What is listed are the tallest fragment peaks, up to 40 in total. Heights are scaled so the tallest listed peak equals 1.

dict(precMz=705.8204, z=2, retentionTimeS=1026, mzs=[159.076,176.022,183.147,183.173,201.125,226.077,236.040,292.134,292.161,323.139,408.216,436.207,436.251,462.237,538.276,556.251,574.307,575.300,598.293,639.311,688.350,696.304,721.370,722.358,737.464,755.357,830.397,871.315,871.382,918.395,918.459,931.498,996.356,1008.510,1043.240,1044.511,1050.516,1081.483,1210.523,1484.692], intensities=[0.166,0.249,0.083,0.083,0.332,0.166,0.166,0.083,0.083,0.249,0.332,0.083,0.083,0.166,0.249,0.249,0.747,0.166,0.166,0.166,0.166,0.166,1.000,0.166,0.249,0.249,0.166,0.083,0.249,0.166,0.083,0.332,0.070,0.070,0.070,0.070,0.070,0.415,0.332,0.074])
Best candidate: VTEYYQAMYSR - highly likely
Molecular formula: C63H91N15O20S; Theoretical neutral mass: 1409.6286 Da; Precursor mass error: -1.6 ppm; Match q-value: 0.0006; Precursor neutral mass: 1409.626 Da
Fragment assignments: b2 at 201.13; y4 at 556.25; y6 at 755.36; y8 at 1081.48; y9 at 1210.52

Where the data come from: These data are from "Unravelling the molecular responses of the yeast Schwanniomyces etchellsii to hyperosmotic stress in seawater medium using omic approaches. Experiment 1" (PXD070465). The sample: organism: Schwanniomyces etchellsii; strain: CECT 11406; material: yeast cells. Peptides were produced with trypsin as the protease. Source instrument: TripleTOF 6600+.